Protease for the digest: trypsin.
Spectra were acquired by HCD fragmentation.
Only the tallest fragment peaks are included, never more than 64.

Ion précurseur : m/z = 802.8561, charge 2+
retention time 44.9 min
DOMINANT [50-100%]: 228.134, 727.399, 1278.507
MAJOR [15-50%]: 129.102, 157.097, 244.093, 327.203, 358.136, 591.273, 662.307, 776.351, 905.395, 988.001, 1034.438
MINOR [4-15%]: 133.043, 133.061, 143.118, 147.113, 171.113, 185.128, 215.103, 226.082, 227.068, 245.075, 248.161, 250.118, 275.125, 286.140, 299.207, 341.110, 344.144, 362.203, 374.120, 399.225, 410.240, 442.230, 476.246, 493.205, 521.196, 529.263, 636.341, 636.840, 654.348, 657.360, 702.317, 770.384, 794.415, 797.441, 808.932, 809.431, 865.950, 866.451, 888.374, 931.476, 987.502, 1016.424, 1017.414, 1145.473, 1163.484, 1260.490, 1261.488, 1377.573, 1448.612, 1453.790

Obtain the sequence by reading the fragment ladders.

From precursor m/z 802.8561 and charge 2+, the neutral mass comes to 1603.698 Da.

The y ions, taken from the C-terminus, build up from water plus a proton (19.018):
y1 147.113: +128.095 = K
y2 248.161: +101.048 = T
y3 362.203: +114.042 = N
y4 476.246: +114.043 = N
y5 591.273: +115.027 = D
y6 662.307: +71.034 = A
y7 776.351: +114.044 = N
y8 905.395: +129.044 = E
y9 1034.438: +129.043 = E
y10 1163.484: +129.046 = E
y11 1278.507: +115.023 = D
y12 1377.573: +99.066 = V
y13 1448.612: +71.039 = A
Remainder from the last y ion to MH+: 156.09 = possibly R, or G + V (order not shown)

b fragments, read from the N-terminus, starting with one proton (1.007):
b? 157.097: +156.090 = possibly R, or G + V (order not shown)
b? 228.134: +71.037 = A
b? 327.203: +99.069 = V
b? 442.230: +115.027 = D

The steps fix [156.090]AVDEEENADNNTK, where a mass stands for residues that they leave open.

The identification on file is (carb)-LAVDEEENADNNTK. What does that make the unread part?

(carb)-L weighs 156.090, for the gap of 156.090.
Total: 1603.696 Da calculated, 1603.698 Da from the precursor.

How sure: 99%
Ion assignments: 147.11 y1, 248.16 y2, 362.20 y3, 476.25 y4, 591.27 y5, 662.31 y6, 776.35 y7, 905.40 y8, 1034.44 y9, 1163.48 y10, 1278.51 y11, 1377.57 y12, 1448.61 y13, 157.10 b1, 228.13 b2, 327.20 b3, 442.23 b4, 888.37 y8-NH3, 1016.42 y9-H2O, 1017.41 y9-NH3, 1145.47 y10-H2O, 1260.49 y11-H2O, 1261.49 y11-NH3, 129.10 a1, 299.21 a3, 143.12 internal AV-CO, 171.11 internal AV, 215.10 internal VD, 226.08 internal EN-H2O, 227.07 internal DE-H2O, 244.09 internal EN, 245.08 internal DE, 286.14 internal AVD, 344.14 internal VDE, 374.12 internal DEE